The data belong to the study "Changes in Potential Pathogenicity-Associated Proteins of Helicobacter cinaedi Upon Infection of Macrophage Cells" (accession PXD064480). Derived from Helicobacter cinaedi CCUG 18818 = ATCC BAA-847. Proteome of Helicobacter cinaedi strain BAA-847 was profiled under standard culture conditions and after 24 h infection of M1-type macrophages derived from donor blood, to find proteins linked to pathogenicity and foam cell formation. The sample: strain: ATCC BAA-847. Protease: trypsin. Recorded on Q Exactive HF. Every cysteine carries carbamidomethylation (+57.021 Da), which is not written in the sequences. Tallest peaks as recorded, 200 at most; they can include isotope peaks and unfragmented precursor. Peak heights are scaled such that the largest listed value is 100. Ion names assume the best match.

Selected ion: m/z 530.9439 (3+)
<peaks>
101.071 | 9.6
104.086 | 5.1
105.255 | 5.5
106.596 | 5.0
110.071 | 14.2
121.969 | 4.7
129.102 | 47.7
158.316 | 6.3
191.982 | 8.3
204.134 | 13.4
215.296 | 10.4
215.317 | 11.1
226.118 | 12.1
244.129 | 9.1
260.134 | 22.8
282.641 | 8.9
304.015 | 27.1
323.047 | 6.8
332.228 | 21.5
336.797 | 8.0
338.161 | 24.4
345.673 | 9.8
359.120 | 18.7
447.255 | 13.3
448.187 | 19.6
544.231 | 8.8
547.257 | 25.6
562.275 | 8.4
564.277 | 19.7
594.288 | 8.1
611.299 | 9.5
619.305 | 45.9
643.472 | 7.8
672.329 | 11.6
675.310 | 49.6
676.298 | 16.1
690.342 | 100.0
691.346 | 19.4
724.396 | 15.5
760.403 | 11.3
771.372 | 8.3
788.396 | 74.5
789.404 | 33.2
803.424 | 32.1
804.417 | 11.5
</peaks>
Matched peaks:
- y2, 204.134
- y3, 332.228
- y4, 447.255
- y5, 562.275
- y6, 619.305
- y7, 690.342
- y7++, 345.673
- y8, 803.424
- b4, 448.187
- b5, 547.257
- b6, 675.310
- b6++, 338.161
- b7, 788.396
- y1-H2O, 129.102
- y7-H2O, 672.329
- b7-CH4SO, 724.396
- b7-NH3, 771.372
- b11-NH3++, 564.277
- a7, 760.403
- internal DK, 244.129
- internal AGDD, 359.120
- imm(Q), 101.071
- y7 iso1, 691.346
- b7 iso1, 789.404
First choice: KGDM[Oxidation]VQIIAGDDKGK
Probability: 0.99
Chemical formula: C66H115N19O24S
Theoretical neutral mass: 1589.8083 Da
Bond coverage: 10 of 14
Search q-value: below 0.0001
From protein: Large ribosomal subunit protein uL24 (rplX, A0AAI8QGK7)